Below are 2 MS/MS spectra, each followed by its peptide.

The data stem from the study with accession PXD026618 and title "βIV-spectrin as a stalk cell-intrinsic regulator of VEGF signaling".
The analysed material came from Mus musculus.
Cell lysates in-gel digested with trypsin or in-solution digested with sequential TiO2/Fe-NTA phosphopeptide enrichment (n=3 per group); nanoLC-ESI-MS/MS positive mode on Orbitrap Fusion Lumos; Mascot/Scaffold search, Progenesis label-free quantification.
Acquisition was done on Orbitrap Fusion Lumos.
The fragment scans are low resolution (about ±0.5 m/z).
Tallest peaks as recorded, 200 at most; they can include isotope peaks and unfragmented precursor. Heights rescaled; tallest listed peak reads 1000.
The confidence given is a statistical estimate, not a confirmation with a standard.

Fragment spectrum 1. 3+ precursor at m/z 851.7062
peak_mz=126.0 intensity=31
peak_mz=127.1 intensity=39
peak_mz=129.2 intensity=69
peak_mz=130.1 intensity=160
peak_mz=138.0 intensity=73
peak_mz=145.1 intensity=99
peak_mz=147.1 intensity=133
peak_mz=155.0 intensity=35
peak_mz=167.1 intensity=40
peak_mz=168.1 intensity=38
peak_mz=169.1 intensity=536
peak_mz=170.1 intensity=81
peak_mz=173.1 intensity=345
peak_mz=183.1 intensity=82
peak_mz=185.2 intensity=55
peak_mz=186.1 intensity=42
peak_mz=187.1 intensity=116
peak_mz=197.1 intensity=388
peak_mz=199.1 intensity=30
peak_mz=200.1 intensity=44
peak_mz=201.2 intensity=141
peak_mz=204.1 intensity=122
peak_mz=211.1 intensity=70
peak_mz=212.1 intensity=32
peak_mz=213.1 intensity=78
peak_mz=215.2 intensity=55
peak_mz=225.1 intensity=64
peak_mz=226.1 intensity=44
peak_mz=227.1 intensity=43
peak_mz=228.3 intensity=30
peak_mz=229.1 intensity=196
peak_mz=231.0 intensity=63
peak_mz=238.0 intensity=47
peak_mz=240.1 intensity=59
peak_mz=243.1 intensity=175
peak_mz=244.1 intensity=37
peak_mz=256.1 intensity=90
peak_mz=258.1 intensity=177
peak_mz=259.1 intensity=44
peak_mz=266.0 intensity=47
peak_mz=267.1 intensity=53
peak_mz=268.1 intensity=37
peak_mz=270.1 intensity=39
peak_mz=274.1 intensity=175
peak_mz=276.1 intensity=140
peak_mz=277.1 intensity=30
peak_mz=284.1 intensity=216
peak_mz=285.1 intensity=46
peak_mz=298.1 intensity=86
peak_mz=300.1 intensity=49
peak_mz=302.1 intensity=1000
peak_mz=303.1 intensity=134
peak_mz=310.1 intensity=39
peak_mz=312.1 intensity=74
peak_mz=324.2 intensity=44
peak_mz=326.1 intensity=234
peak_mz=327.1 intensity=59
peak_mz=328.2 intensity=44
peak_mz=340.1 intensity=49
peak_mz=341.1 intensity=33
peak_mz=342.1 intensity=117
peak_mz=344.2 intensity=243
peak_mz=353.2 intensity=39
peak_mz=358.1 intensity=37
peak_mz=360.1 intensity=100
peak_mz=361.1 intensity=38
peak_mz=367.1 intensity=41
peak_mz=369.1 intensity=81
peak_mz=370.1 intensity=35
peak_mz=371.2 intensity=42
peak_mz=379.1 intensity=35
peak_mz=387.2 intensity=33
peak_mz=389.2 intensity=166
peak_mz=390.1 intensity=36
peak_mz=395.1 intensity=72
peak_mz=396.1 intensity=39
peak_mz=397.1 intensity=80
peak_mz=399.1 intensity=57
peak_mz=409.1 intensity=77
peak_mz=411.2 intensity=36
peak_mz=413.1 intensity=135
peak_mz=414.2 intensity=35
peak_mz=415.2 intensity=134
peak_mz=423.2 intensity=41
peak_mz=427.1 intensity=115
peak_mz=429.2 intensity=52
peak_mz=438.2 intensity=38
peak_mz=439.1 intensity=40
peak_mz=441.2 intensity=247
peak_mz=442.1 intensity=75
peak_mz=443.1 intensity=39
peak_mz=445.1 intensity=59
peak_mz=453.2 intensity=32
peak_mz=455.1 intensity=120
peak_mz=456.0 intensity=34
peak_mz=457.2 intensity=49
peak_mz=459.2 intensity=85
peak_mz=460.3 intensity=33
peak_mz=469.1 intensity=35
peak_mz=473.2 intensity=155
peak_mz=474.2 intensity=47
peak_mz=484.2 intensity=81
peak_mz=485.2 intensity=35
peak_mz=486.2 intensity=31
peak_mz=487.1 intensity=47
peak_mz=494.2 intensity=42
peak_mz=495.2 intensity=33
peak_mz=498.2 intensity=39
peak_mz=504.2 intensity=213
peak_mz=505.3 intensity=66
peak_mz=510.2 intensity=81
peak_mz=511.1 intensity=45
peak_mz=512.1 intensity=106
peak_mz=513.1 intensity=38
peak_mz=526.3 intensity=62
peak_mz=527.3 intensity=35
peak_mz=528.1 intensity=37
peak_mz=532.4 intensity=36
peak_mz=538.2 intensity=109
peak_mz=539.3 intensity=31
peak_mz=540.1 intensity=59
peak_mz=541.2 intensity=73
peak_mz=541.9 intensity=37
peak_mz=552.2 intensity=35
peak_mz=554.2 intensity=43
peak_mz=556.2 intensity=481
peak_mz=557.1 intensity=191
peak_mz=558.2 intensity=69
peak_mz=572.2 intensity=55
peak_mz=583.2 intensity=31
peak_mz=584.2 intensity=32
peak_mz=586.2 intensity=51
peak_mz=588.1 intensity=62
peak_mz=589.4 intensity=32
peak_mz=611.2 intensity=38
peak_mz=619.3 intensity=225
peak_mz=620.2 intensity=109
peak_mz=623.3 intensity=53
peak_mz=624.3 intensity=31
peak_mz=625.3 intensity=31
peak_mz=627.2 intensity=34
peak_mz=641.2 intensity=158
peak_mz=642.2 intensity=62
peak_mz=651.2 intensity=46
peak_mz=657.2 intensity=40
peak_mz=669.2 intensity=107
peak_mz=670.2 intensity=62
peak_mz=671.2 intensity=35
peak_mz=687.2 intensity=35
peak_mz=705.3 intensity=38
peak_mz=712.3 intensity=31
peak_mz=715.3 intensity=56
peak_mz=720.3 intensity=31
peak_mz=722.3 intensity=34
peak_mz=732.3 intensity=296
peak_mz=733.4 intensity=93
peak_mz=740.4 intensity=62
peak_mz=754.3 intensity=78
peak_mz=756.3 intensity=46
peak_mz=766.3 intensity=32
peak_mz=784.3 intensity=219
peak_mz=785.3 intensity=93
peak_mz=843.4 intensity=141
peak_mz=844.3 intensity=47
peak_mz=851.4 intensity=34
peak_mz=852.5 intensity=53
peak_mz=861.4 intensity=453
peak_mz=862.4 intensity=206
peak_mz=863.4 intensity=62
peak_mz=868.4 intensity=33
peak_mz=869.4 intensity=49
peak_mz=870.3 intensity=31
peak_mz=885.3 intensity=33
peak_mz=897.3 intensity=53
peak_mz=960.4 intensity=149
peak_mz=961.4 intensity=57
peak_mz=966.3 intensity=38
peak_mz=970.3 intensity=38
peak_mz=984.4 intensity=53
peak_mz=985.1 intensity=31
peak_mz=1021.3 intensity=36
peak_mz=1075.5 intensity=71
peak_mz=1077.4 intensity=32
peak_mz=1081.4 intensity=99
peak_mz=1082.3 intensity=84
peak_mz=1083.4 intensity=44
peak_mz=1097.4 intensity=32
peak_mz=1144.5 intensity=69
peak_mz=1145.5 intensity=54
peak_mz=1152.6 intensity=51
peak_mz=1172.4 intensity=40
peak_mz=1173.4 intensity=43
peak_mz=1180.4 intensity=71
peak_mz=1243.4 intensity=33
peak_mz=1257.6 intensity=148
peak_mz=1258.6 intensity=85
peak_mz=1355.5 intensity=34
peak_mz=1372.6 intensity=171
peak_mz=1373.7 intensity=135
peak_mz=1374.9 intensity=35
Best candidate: DGELPVEDDIDLS(ph)DVELDDLEK
Probability: 0.98
Monoisotopic mass: 2552.0942 Da; Explained intensity: 33%; Protein: Protein disulfide-isomerase A6 (Pdia6, Q922R8)
Interpreted peaks:
* 147.1 = y1
* 276.1 = y2
* 389.2 = y3
* 504.2 = y4
* 619.3 = y5
* 732.3 = y6
* 861.4 = y7
* 960.4 = y8
* 1075.5 = y9
* 538.2 = y9 2+
* 1355.5 = y11
* 173.1 = b2
* 302.1 = b3
* 415.2 = b4
* 512.1 = b5
* 611.2 = b6
* 740.4 = b7
* 970.3 = b9
* 258.1 = y2-H2O
* 843.4 = y7-H2O
* 1144.5 = y10-H3PO4
* 1257.6 = y11-H3PO4
* 1372.6 = y12-H3PO4
* 284.1 = b3-H2O
* 145.1 = a2
* 274.1 = a3
* 484.2 = a5
* 390.1 = y3 isotope
* 505.3 = y4 isotope
* 513.1 = b5 isotope
* 620.2 = y5 isotope
* 733.4 = y6 isotope
* 844.3 = y7-H2O isotope
* 961.4 = y8 isotope
* 1145.5 = y10-H3PO4 isotope
* 1258.6 = y11-H3PO4 isotope
* 1373.7 = y12-H3PO4 isotope

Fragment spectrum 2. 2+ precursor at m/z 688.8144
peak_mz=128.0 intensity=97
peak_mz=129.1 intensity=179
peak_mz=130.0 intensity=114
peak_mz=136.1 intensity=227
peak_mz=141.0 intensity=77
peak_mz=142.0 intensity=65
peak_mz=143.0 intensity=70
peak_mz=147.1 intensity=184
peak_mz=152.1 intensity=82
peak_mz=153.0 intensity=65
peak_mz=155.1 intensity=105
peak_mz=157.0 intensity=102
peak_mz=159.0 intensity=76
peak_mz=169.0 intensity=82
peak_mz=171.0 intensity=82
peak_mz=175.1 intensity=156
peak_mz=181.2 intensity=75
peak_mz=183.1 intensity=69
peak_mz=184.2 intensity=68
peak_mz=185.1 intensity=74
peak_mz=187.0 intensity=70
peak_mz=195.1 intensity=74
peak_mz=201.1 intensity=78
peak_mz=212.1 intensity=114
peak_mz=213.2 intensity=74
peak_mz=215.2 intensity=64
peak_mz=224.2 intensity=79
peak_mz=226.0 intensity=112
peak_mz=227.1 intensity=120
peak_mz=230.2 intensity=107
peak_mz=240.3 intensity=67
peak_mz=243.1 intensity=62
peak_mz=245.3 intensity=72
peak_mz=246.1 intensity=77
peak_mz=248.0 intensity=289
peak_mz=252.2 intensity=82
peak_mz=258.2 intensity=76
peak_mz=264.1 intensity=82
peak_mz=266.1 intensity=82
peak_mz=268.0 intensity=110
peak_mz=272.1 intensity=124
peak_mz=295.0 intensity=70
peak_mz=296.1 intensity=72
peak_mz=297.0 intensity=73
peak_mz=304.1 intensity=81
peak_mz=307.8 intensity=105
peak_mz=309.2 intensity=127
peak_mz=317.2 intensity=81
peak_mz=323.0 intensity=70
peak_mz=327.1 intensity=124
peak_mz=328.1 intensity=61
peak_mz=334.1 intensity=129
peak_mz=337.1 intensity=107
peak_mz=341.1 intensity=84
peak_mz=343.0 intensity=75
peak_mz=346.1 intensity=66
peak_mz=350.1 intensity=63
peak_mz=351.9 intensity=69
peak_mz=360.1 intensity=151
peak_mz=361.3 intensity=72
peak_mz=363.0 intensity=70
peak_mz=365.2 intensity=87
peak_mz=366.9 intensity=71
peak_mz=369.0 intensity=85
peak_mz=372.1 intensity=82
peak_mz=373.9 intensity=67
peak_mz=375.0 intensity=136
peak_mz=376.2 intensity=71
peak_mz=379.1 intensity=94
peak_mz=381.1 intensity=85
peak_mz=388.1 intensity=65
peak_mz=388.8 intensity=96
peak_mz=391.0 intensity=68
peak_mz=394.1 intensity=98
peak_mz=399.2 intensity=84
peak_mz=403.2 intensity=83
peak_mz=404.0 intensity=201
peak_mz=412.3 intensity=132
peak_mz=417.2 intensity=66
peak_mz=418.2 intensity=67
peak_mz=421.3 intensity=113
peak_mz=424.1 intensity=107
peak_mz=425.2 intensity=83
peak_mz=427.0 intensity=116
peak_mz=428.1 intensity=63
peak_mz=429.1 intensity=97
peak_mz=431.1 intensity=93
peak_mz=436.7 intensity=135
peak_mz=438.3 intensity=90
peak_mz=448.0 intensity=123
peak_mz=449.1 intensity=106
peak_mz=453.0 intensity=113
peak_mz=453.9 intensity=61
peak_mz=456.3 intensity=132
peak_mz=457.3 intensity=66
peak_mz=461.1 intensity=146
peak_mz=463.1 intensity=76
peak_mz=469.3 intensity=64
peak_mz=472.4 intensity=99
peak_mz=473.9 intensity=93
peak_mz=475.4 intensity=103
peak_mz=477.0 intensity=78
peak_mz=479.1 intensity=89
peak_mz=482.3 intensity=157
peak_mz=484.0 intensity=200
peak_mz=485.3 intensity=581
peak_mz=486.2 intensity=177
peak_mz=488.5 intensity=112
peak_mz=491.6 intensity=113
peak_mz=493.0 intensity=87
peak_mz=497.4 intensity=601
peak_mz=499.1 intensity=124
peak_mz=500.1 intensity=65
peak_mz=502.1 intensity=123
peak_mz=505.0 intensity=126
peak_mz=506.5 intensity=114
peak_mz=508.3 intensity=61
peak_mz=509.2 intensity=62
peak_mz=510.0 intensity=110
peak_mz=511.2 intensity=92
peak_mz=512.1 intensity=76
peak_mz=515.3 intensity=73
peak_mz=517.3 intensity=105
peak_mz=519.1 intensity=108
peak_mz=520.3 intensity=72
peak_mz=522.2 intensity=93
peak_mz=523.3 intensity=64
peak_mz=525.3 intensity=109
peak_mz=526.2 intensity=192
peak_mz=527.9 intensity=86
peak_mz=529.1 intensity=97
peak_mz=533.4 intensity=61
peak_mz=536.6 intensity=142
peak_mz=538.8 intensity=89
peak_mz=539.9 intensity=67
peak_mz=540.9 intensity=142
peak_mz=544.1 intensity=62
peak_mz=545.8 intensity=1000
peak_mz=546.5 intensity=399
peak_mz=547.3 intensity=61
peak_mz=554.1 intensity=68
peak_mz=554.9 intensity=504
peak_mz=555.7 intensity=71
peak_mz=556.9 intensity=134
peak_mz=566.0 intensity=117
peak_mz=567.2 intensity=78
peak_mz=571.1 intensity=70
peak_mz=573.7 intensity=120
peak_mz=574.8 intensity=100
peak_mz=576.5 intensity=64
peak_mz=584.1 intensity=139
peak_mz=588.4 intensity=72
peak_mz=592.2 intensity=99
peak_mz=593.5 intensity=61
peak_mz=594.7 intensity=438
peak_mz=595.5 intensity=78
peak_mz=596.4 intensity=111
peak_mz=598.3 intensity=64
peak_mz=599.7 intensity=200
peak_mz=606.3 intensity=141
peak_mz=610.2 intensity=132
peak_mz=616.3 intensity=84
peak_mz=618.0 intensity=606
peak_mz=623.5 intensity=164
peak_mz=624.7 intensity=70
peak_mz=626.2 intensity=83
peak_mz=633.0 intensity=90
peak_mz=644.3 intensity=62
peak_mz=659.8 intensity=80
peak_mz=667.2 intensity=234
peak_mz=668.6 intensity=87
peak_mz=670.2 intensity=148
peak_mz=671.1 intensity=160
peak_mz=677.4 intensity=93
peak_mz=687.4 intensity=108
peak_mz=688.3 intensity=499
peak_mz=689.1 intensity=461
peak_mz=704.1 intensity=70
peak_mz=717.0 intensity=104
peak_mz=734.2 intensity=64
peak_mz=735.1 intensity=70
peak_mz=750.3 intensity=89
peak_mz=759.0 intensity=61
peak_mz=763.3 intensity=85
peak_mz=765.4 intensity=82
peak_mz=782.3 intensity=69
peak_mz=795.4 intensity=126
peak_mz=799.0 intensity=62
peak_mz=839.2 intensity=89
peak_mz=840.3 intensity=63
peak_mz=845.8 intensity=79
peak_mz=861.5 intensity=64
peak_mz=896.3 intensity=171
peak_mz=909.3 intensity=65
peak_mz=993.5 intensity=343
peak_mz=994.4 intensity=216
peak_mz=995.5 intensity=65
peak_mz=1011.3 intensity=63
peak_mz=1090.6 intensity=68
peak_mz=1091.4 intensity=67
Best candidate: TSPPGGDLS(ph)PAAAR
Probability: 0.99
Monoisotopic mass: 1375.6133 Da; Explained intensity: 20%; Protein: Forkhead box protein C2 (Foxc2, Q61850)
Interpreted peaks:
* 175.1 = y1
* 246.1 = y2
* 317.2 = y3
* 388.1 = y4
* 485.3 = y5
* 765.4 = y7
* 546.5 = y11 2+
* 594.7 = y12 2+
* 554.1 = y6-H3PO4
* 993.5 = y11-H3PO4
* 1090.6 = y12-H3PO4
* 545.8 = y12-H3PO4 2+
* 171.0 = b2-H2O
* 268.0 = b3-H2O
* 365.2 = b4-H2O
* 479.1 = b6-H2O
* 258.2 = a3
* 412.3 = a5
* 497.4 = b6 or y11-H3PO4 2+
* 486.2 = y5 isotope